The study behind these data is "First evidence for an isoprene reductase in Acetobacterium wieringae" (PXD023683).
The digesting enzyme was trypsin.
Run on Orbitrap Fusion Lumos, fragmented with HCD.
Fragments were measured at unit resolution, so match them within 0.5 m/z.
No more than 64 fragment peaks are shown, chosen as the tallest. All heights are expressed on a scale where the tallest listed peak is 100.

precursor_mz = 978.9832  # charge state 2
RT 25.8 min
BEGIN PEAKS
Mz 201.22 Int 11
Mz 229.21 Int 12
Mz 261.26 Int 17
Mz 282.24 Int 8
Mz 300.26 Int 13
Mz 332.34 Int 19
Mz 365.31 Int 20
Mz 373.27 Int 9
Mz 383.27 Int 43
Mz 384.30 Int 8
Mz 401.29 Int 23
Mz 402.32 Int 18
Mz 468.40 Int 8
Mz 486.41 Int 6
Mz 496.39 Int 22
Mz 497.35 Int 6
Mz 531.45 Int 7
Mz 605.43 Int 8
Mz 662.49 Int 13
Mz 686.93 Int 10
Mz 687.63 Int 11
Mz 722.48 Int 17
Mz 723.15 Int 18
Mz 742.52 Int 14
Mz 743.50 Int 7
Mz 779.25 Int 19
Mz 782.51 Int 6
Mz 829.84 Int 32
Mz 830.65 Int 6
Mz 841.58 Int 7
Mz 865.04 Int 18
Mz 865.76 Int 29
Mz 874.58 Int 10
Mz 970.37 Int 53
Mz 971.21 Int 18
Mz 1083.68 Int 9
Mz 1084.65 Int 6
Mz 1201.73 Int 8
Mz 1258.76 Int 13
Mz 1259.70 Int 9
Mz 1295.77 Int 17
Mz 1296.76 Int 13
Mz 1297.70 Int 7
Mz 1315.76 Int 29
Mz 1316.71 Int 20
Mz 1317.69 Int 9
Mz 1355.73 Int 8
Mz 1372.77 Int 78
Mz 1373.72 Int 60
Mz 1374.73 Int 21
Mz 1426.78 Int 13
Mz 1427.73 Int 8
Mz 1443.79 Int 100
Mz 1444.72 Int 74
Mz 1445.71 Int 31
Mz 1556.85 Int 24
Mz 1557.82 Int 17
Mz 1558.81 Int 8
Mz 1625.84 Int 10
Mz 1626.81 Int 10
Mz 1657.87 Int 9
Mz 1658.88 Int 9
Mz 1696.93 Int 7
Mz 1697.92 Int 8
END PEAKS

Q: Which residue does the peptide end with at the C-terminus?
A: Lysine, i.e. K.

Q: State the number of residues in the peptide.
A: The peptide has 22 residues.

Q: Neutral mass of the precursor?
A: In daltons, 1955.952, from (m/z − 1.00728) × 2.

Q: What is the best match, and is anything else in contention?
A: EVATIAGGGGGGRPDMAQAGGK
Confidence in the match: 99%

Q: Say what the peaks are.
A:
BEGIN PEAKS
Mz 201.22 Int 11 a2
Mz 229.21 Int 12 b2
Mz 261.26 Int 17 y3
Mz 282.24 Int 8 b3-H2O
Mz 300.26 Int 13 b3
Mz 332.34 Int 19 y4
Mz 365.31 Int 20 unknown
Mz 373.27 Int 9 a4
Mz 383.27 Int 43 b4-H2O
Mz 384.30 Int 8 unknown
Mz 401.29 Int 23 b4
Mz 402.32 Int 18 unknown
Mz 468.40 Int 8 unknown
Mz 486.41 Int 6 a5
Mz 496.39 Int 22 b5-H2O
Mz 497.35 Int 6 unknown
Mz 531.45 Int 7 y6
Mz 605.43 Int 8 unknown
Mz 662.49 Int 13 y7
Mz 686.93 Int 10 y16 2+
Mz 687.63 Int 11 unknown
Mz 722.48 Int 17 y17 2+
Mz 723.15 Int 18 unknown
Mz 742.52 Int 14 unknown
Mz 743.50 Int 7 unknown
Mz 779.25 Int 19 y18 2+
Mz 782.51 Int 6 unknown
Mz 829.84 Int 32 y19 2+
Mz 830.65 Int 6 unknown
Mz 841.58 Int 7 unknown
Mz 865.04 Int 18 y20 2+
Mz 865.76 Int 29 unknown
Mz 874.58 Int 10 y9
Mz 970.37 Int 53 precursor-H2O 2+
Mz 971.21 Int 18 unknown
Mz 1083.68 Int 9 b13
Mz 1084.65 Int 6 b13 isotope
Mz 1201.73 Int 8 y13
Mz 1258.76 Int 13 y14
Mz 1259.70 Int 9 y14 isotope
Mz 1295.77 Int 17 b15
Mz 1296.76 Int 13 b15 isotope
Mz 1297.70 Int 7 unknown
Mz 1315.76 Int 29 y15
Mz 1316.71 Int 20 y15 isotope
Mz 1317.69 Int 9 unknown
Mz 1355.73 Int 8 y16-NH3
Mz 1372.77 Int 78 y16
Mz 1373.72 Int 60 y16 isotope
Mz 1374.73 Int 21 unknown
Mz 1426.78 Int 13 b16
Mz 1427.73 Int 8 b16 isotope
Mz 1443.79 Int 100 y17
Mz 1444.72 Int 74 y17 isotope
Mz 1445.71 Int 31 unknown
Mz 1556.85 Int 24 y18
Mz 1557.82 Int 17 y18 isotope
Mz 1558.81 Int 8 unknown
Mz 1625.84 Int 10 b18
Mz 1626.81 Int 10 b18 isotope
Mz 1657.87 Int 9 y19
Mz 1658.88 Int 9 y19 isotope
Mz 1696.93 Int 7 b19
Mz 1697.92 Int 8 b19 isotope
END PEAKS